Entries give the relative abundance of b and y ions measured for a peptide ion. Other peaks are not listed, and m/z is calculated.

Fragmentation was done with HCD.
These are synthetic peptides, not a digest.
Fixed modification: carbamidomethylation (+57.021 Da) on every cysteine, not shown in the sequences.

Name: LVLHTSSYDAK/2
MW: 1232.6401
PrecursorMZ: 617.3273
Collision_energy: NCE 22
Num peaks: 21
147.113 9 y1
213.160 31 b2
218.150 61 y2
326.244 7 b3
333.177 3 y3
454.709 42 y8++
463.303 17 b4
508.756 2 b9++
511.251 100 y9++
560.785 14 y10++
564.350 9 b5
583.272 3 y5
651.382 2 b6
670.304 14 y6
738.414 1 b7
771.352 30 y7
901.478 2 b8
908.411 23 y8
1016.505 34 b9
1021.495 18 y9
1087.542 7 b10

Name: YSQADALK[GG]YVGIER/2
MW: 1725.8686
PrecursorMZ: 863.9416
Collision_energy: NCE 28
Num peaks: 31
175.119 14 y1
251.103 6 b2
304.162 25 y2
379.161 16 b3
417.246 10 y3
450.198 16 b4
474.267 86 y4
546.314 3 y8++
565.225 18 b5
573.336 39 y5
581.833 1 y9++
636.262 14 b6
639.346 3 y10++
674.865 6 y11++
736.399 100 y6
738.894 18 y12++
749.346 16 b7
782.410 20 y13++
978.537 85 y7
991.484 20 b8
1091.621 54 y8
1154.548 9 b9
1162.658 50 y9
1253.616 16 b10
1277.685 63 y10
1310.638 2 b11
1348.722 47 y11
1423.722 4 b12
1476.781 6 y12
1552.764 2 b13
1563.812 2 y13

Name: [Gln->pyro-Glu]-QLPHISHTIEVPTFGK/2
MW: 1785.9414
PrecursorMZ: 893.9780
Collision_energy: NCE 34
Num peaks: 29
147.113 23 y1
204.134 38 y2
225.123 8 b2
322.176 5 b3
351.203 50 y3
449.233 11 b8++
452.250 13 y4
459.235 66 b4
505.775 5 b9++
549.303 100 y5
570.296 41 b10++
572.319 28 b5
619.830 11 b11++
648.372 13 y6
659.351 20 b6
668.356 5 b12++
733.394 2 y13++
777.414 8 y7
781.920 8 y14++
796.410 12 b7
890.498 6 y8
897.458 14 b8
991.546 6 y9
1010.542 9 b9
1128.605 6 y10
1139.584 46 b10
1215.637 13 y11
1238.653 35 b11
1328.721 3 y12

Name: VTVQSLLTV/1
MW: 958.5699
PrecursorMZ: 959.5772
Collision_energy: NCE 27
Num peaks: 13
201.123 20 b2
219.134 7 y2
300.192 7 b3
332.218 3 y3
428.250 49 b4
445.302 2 y4
515.282 42 b5
532.334 9 y5
628.366 100 b6
660.393 21 y6
741.451 78 b7
759.461 6 y7
842.498 34 b8

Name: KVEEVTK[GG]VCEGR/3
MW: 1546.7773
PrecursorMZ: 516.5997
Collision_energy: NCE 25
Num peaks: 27
175.119 1 y1
228.171 2 b2
232.140 11 y2
261.110 4 y4++
310.645 10 y5++
343.690 2 b6++
357.213 5 b3
361.183 14 y3
431.714 20 y6++
464.759 13 b7++
482.237 20 y7++
486.256 8 b4
514.293 11 b8++
521.214 100 y4
531.772 5 y8++
585.324 28 b5
594.308 4 b9++
596.293 4 y9++
620.282 69 y5
658.829 3 b10++
660.814 8 y10++
686.372 18 b6
710.348 10 y11++
862.420 8 y6
928.510 10 b7
963.468 5 y7
1027.578 3 b8

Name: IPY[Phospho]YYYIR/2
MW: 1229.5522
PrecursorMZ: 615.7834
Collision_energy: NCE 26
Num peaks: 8
175.119 2 y1
211.144 1 b2
451.266 1 y3
559.241 100 y7++
614.330 2 y4
777.393 2 y5
1020.423 5 y6
1117.475 6 y7

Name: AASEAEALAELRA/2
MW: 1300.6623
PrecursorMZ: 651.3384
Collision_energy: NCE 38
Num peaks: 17
143.081 52 b2
230.114 27 b3
246.156 15 y2
359.156 18 b4
359.240 67 y3
430.193 7 b5
488.283 39 y4
559.236 4 b6
559.320 81 y5
630.273 4 b7
672.404 76 y6
743.441 100 y7
872.484 89 y8
943.521 79 y9
1072.563 20 y10
1159.595 22 y11
1230.632 2 y12

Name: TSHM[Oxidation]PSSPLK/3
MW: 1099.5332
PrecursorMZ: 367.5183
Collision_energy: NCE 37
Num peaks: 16
147.113 100 y1
163.577 2 b3++
179.128 10 y3++
189.087 4 b2
237.094 6 b4++
260.197 49 y2
285.621 2 b5++
314.687 2 y6++
326.146 62 b3
357.250 87 y3
444.282 32 y4
456.734 2 y8++
473.181 27 b4
531.314 11 y5
628.366 30 y6
775.402 2 y7

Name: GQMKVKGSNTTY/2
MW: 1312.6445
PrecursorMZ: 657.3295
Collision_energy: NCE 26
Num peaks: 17
182.081 17 y1
186.087 85 b2
283.129 33 y2
317.128 19 b3
384.177 12 y3
516.269 29 b10++
544.291 44 b5
564.790 41 y10++
566.793 100 b11++
672.386 16 b6
770.368 34 y7
816.440 23 b8
869.436 45 y8
930.483 27 b9
997.531 52 y9
1031.530 35 b10
1128.572 42 y10

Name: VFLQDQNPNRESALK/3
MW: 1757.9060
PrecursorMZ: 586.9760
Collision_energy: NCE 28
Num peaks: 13
147.113 3 y1
247.144 23 b2
260.197 2 y2
360.228 2 b3
418.266 1 y4
457.756 2 y8++
514.778 1 y9++
578.807 10 y10++
636.321 20 y11++
700.350 43 y12++
756.892 100 y13++
830.426 28 y14++
914.505 2 y8

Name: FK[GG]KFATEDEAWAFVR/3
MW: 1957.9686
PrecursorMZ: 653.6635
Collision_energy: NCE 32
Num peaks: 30
175.119 17 y1
274.187 8 y2
333.192 2 b4++
339.690 2 y5++
375.208 4 y6++
390.214 7 b2
419.235 2 b6++
421.256 34 y3
483.756 3 b7++
492.293 94 y4
518.309 4 b3
541.269 16 b8++
605.791 6 b9++
641.309 4 b10++
665.377 7 b4
678.372 100 y5
736.414 10 b5
749.409 57 y6
785.388 2 y13++
837.462 5 b6
878.452 22 y7
906.457 3 y14++
966.504 5 b7
993.479 28 y8
1081.531 5 b8
1122.521 7 y9
1210.574 4 b9
1223.569 3 y10
1281.611 8 b10
1294.606 2 y11